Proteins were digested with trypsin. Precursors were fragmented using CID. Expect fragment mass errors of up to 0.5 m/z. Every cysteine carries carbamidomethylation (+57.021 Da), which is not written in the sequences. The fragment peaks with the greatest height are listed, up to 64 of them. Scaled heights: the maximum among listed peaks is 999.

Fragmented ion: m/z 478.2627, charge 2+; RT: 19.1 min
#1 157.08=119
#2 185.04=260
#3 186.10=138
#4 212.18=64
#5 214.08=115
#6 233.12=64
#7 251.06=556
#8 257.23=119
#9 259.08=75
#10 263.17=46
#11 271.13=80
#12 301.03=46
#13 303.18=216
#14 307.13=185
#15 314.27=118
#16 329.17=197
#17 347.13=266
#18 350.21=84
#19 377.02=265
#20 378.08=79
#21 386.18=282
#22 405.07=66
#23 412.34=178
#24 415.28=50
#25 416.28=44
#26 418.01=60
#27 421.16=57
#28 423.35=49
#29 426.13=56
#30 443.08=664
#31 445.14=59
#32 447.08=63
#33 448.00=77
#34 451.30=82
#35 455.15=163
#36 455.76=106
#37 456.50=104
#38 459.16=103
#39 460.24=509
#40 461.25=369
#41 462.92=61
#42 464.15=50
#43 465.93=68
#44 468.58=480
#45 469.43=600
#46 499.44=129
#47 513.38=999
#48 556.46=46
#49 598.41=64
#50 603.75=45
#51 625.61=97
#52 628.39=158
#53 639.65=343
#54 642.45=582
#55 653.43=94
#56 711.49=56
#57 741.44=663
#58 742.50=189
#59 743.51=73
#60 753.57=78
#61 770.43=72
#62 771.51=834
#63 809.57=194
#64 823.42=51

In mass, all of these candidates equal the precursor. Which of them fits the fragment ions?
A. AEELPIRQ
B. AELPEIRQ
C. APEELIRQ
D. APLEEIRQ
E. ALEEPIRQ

E, i.e. ALEEPIRQ. A count of matched b and y ions gives 9 for A, 9 for B, 6 for C, 6 for D and 13 for E.

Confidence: near certain, 99%
Peak identities: y4 513.38, y6 771.51, y7^2+ or b4 443.08, parent-18^2+ 469.43, y5 642.45, y6^2+ 386.18, b2 185.04, y2 303.18, b7 809.57, a2 157.08, y4^2+ 257.23, b3 314.27, b6 653.43, y6-18 753.57, a4 415.28